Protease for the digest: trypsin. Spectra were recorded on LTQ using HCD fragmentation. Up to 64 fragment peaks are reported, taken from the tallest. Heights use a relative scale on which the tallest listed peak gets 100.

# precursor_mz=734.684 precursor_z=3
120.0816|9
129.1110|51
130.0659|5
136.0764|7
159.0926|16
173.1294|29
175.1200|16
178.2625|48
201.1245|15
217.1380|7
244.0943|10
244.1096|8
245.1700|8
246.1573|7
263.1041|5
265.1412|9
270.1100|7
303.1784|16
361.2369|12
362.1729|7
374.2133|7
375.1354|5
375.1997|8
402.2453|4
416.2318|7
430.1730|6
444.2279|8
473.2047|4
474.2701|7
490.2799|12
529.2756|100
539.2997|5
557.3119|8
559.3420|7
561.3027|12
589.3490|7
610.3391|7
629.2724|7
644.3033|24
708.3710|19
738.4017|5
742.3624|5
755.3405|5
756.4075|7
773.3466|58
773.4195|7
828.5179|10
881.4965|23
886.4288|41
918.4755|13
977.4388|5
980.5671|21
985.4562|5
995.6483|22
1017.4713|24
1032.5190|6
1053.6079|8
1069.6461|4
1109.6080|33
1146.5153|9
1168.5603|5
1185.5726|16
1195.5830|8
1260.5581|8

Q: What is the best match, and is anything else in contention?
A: TVGWIAQWNEMIEDPEQR
Assignment confidence: almost certain
Runners-up: none

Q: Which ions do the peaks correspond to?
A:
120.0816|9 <none>
129.1110|51 <none>
130.0659|5 <none>
136.0764|7 <none>
159.0926|16 <W immonium>
173.1294|29 <a2>
175.1200|16 <y1>
178.2625|48 <none>
201.1245|15 <b2>
217.1380|7 <none>
244.0943|10 <int NE>
244.1096|8 <int GW>
245.1700|8 <none>
246.1573|7 <none>
263.1041|5 <none>
265.1412|9 <y4^2>
270.1100|7 <none>
303.1784|16 <y2>
361.2369|12 <none>
362.1729|7 <none>
374.2133|7 <none>
375.1354|5 <int NEM>
375.1997|8 <none>
402.2453|4 <none>
416.2318|7 <a4>
430.1730|6 <int WNE>
444.2279|8 <b4>
473.2047|4 <none>
474.2701|7 <none>
490.2799|12 <none>
529.2756|100 <y4>
539.2997|5 <b5-18>
557.3119|8 <b5>
559.3420|7 <none>
561.3027|12 <none>
589.3490|7 <none>
610.3391|7 <b6-18>
629.2724|7 <none>
644.3033|24 <y5>
708.3710|19 <none>
738.4017|5 <b7-18>
742.3624|5 <none>
755.3405|5 <y6-18>
756.4075|7 <b7>
773.3466|58 <y6>
773.4195|7 <none>
828.5179|10 <none>
881.4965|23 <none>
886.4288|41 <y7>
918.4755|13 <none>
977.4388|5 <none>
980.5671|21 <none>
985.4562|5 <none>
995.6483|22 <none>
1017.4713|24 <y8>
1032.5190|6 <none>
1053.6079|8 <none>
1069.6461|4 <none>
1109.6080|33 <none>
1146.5153|9 <y9>
1168.5603|5 <none>
1185.5726|16 <b10>
1195.5830|8 <none>
1260.5581|8 <y10>

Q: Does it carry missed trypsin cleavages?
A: None.

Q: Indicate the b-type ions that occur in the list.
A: b2, b4, b5, b7 and b10.

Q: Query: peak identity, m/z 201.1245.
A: The peak at m/z 201.1245 is b2: the first 2 residues (TV), charge 1+.